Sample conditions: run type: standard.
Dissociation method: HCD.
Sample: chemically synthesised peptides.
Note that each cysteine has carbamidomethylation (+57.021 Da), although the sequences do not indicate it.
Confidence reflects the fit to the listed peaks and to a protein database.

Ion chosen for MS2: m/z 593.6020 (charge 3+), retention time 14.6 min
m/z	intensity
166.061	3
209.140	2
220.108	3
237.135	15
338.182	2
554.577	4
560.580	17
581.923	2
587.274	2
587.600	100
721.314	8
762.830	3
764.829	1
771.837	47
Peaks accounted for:
- prec-H2O+++, 587.600
- y13++, 771.837
- y14+++, 560.580
- b2, 237.135
- y12++, 721.314
- y13-H2O++, 762.830
- b3, 338.182
- a2, 209.140
First choice: VHTGVRPYECSECGK - 60%
Observed mass: 1777.784 Da